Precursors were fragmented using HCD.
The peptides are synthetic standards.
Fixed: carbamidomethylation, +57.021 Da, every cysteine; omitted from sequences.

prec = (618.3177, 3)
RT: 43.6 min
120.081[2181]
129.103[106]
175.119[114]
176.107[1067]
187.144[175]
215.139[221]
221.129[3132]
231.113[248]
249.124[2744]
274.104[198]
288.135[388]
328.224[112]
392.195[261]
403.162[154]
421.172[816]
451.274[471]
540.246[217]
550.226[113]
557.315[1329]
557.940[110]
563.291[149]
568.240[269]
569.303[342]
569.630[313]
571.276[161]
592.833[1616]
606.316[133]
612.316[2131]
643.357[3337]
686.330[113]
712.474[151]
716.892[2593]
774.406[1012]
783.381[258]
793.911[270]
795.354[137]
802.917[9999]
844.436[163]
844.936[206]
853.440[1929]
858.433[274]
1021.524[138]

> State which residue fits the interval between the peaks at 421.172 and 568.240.
Subtraction gives 147.068, which matches the residue mass of phenylalanine (F) (147.068).

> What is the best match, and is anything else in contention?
{"FTGDFTAPDLVCRVVR": "99%"}

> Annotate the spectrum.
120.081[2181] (F immonium)
129.103[106] (?)
175.119[114] (y1+)
176.107[1067] (?)
187.144[175] (?)
215.139[221] (?)
221.129[3132] (a2+)
231.113[248] (b2-H2O+)
249.124[2744] (b2+)
274.104[198] (TGD internal)
288.135[388] (b3-H2O+)
328.224[112] (?)
392.195[261] (?)
403.162[154] (b4-H2O+)
421.172[816] (b4+)
451.274[471] (y7++)
540.246[217] (a5+)
550.226[113] (b5-H2O+)
557.315[1329] (y9++)
557.940[110] (?)
563.291[149] (?)
568.240[269] (b5+)
569.303[342] (?)
569.630[313] (?)
571.276[161] (?)
592.833[1616] (y10++)
606.316[133] (?)
612.316[2131] (precursor-H2O+++)
643.357[3337] (y11++)
686.330[113] (?)
712.474[151] (?)
716.892[2593] (y12++)
774.406[1012] (y13++)
783.381[258] (?)
793.911[270] (y14-H2O++)
795.354[137] (?)
802.917[9999] (y14++)
844.436[163] (y15-H2O++)
844.936[206] (y15-H2O++ 13C)
853.440[1929] (y15++)
858.433[274] (?)
1021.524[138] (?)

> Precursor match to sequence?
The calculated m/z comes out at 618.3173, for an error of +0.6 ppm.

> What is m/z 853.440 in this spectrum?
The peak at m/z 853.440 is y15++: the last 15 residues (TGDFTAPDLVCRVVR), charge 2+.

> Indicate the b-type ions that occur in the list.
b2, b4 and b5.